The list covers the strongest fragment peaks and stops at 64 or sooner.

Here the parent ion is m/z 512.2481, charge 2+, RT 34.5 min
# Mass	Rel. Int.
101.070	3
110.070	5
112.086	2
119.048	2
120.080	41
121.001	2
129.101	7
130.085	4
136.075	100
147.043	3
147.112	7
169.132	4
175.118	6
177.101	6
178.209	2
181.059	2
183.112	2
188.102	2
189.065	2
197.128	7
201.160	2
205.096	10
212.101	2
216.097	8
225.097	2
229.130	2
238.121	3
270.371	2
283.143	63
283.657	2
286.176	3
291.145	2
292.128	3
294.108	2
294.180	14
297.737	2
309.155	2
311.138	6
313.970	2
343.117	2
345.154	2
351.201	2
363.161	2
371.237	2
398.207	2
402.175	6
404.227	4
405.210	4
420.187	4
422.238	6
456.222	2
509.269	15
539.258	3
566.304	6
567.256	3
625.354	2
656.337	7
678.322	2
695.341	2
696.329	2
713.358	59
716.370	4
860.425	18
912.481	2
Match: YFGFSQFK (high, 99%)
PTMs: none
Calculated mass: 1022.4862 Da
Cleavages seen: 7 of 7
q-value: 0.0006
Protein match: DNA helicase RecQ (Fjoh_0281, A5FNA4)
Residues: 15-22
Explained peaks:
136.075: imm(Y)
283.143: a2
713.358: y6
120.080: imm(F)
860.425: y7
509.269: y4
294.180: y2
205.096: internal-FG
216.097: internal-SQ
129.101: y1-H2O
147.112: y1
656.337: y5
311.138: b2
177.101: internal-FG-CO
422.238: y3
405.210: y3-NH3
420.187: internal-GFSQ
130.085: y1-NH3
404.227: y3-H2O
292.128: internal-GFS
101.070: imm(Q)
696.329: y6-NH3
695.341: y6-H2O
188.102: internal-SQ-CO

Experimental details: Biological source: Flavobacterium johnsoniae UW101. Experimental condition: strain: UW101; material: soluble fraction; extract: SDS-PAGE gel bands, trypsin digest. Digestion enzyme: trypsin. Analysis was carried out on Orbitrap Fusion Lumos.